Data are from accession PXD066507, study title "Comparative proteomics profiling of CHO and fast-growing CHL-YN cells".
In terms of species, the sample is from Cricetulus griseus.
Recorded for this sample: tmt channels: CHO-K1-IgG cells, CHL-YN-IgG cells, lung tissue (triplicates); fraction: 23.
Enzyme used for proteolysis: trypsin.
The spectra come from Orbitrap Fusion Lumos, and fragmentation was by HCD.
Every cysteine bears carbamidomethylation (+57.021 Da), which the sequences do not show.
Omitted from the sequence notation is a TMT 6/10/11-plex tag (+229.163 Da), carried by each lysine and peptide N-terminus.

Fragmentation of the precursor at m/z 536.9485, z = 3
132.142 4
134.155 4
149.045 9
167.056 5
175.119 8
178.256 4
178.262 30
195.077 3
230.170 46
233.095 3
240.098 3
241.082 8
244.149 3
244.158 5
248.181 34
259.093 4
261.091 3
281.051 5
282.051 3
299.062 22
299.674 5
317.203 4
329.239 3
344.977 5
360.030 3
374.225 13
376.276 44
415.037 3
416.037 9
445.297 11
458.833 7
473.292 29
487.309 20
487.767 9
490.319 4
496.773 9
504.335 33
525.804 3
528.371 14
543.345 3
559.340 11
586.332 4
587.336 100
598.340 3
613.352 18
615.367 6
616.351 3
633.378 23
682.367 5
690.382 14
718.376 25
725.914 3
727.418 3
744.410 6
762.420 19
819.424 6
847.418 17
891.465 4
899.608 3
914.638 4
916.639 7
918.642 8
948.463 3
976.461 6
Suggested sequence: SGVNMEEEQK
P(correct): 99%
Other candidates: none close
PTMs: only the fixed ones
Chemical formula: C61[13C]8H115N15[15N]2O24S
Monoisotopic mass: 1607.8231 Da
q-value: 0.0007
Precursor neutral mass: 1607.824 Da
Order not fixed by the main ion series: none
Assigned peaks:
  587.34 b4
  230.17 tag ion
  376.28 y1
  504.34 y2
  473.29 b3
  718.38 b5
  633.38 y3
  487.31 y2-NH3
  762.42 y4
  847.42 b6
  690.38 a5
  374.23 b2
  445.30 a3
  559.34 a4
  241.08 internal EE-H2O
  744.41 y4-H2O
  976.46 b7
  615.37 y3-H2O
  819.42 a6
  244.16 y2-NH3^2
  317.20 b1
  891.47 y5
  259.09 internal EE
  233.10 internal ME-CO
  261.09 internal ME
  616.35 y3-NH3
  948.46 a7